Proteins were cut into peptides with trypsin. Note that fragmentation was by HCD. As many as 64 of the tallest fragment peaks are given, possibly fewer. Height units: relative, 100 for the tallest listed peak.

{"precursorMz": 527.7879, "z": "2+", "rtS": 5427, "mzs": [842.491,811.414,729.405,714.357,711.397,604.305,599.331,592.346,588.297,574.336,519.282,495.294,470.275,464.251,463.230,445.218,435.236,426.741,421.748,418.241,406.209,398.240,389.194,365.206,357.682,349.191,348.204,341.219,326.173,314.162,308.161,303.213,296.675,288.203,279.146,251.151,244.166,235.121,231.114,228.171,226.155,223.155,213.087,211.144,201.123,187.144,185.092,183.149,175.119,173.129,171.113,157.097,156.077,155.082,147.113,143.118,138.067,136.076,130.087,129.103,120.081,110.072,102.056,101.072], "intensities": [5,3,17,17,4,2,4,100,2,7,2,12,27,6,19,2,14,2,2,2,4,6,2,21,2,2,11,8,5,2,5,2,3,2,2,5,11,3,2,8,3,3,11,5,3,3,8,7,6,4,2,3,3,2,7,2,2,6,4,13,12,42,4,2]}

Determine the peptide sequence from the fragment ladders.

The precursor's neutral mass is 1053.561 Da, given m/z 527.7879 and charge 2+.

Beginning at water plus a proton (19.018), read the y ions from the C-terminus:
y1 147.113: +128.095 = K
y2 244.166: +97.053 = P
y3 341.219: +97.053 = P
y4 398.240: +57.021 = G
y5 495.294: +97.054 = P
y6 592.346: +97.052 = P
y7 729.405: +137.059 = H
y8 842.491: +113.086 = L/I
Step from the last y ion to MH+: 212.08 = a mass that would fit D + P

Reading from the N-terminal end, the b series starts at a proton (1.007):
b2 213.087: +212.080 = a mass that would fit D + P
b3 326.173: +113.086 = L/I
b4 463.230: +137.057 = H
b? 714.357: +251.127 = an unread stretch
b? 811.414: +97.057 = P
What is left from the last b ion to MH+ less water: 225.14 = a mass that would fit K + P

So far the sequence reads [212.080 Da]LHPPGPPK, with masses in place of the unread parts. L is written for L/I.

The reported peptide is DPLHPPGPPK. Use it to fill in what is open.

- DP: calculated 212.080, observed 212.080
Whole peptide: calculated 1053.561 Da, measured 1053.561.

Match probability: 0.99
Peak labels: Imm-H at 110.072, y1-H2O+ at 129.103, y1-NH3+ at 130.087, y1+ at 147.113, int PG at 155.082, int PL-CO at 183.149, a2+ at 185.092, int PL at 211.144, b2+ at 213.087, int LH-CO at 223.155, y2-H2O+ at 226.155, int HP at 235.121, y2+ at 244.166, int LH at 251.151, y6++ at 296.675, b3-H2O+ at 308.161, b3+ at 326.173, y3+ at 341.219, int PLH at 348.204, b7++ at 357.682, y7++ at 365.206, int HPPG at 389.194, y4+ at 398.240, b8++ at 406.209, y8++ at 421.748, a4+ at 435.236, b4-H2O+ at 445.218, b4+ at 463.230, y9++ at 470.275, y5+ at 495.294, y6+ at 592.346, int PLHPPG at 599.331, b7+ at 714.357, y7+ at 729.405, b8+ at 811.414, y8+ at 842.491